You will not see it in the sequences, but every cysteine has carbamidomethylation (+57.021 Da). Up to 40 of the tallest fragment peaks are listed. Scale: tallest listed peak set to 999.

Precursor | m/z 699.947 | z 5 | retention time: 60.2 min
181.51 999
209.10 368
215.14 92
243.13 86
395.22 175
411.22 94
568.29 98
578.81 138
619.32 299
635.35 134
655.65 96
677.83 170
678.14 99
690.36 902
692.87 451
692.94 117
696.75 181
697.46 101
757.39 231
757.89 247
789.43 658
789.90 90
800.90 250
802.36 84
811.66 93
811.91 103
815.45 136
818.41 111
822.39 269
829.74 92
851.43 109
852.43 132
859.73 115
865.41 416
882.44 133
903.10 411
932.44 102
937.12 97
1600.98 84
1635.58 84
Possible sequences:
* AHPELAAVLEFTHFACTSEDINNLSHALM(+15.99)LK (0.90)
PTMs: oxidation on M29
Chemical formula: C154H239N41O48S2
Theoretical neutral mass: 3494.6963 Da
Explained intensity: 63%
Cleavages seen: 13 of 30
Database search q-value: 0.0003
Observed mass: 3494.699 Da
Order not shown by the fragments: A1-H2, P3-A6, F11-C16, N22-L24, S25-K31
Matched peaks:
- 209.10: b2
- 215.14: internal-EL-CO
- 243.13: internal-EL
- 395.22: b8++
- 411.22: internal-PELA
- 578.81: y10++
- 619.32: b6
- 635.35: y11++
- 690.36: b7
- 692.87: y12++
- 757.39: y13++
- 757.89: y13++ 13C
- 789.43: b8
- 800.90: y14++
- 815.45: y7
- 822.39: y21+++
- 851.43: y15++
- 865.41: y22+++
- 903.10: y23+++

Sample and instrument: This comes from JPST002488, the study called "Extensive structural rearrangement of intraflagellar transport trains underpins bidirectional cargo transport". The sample originates from Chlamydomonas reinhardtii. Sample details: strain: CC-4422 (dhc1b-3, mt+); genotype: dhc1b-3 temperature-sensitive dynein-2 heavy chain mutant; material: cilia; treatment: 34 °C for 10 hours, in situ DSSO cross-linking; medium: Tris-acetate-phosphate (TAP); extract: DSSO cross-linked peptides, size exclusion chromatography fraction; fraction: SEC B2. Digestion protease: trypsin. The measurements were made on Orbitrap Eclipse.